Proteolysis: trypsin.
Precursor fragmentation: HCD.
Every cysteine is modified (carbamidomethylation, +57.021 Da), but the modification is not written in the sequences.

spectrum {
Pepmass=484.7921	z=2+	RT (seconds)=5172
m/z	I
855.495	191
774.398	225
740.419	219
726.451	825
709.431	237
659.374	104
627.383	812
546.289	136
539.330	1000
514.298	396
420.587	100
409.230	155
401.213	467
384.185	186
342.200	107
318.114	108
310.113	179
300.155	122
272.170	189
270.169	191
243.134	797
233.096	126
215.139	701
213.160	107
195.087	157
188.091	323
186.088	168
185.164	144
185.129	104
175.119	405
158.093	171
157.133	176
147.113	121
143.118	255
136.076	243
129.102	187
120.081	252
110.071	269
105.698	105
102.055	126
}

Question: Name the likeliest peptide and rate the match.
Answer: LEVIIPER, probability 99%

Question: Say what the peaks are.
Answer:
102.055: imm E
158.093: y1-NH3
175.119: y1
185.164: VI-CO internal
213.160: VI internal
215.139: a2
243.134: b2
342.200: b3
384.185: y3-NH3
401.213: y3
514.298: y4
627.383: y5
709.431: y6-NH3
726.451: y6
855.495: y7

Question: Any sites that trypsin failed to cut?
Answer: No missed sites.

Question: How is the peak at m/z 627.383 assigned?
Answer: It is y5 at m/z 627.383: the last 5 residues (IIPER), charge 1+.

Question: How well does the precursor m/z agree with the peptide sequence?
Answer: Calculation gives m/z 484.7924, hence an error of -0.6 ppm.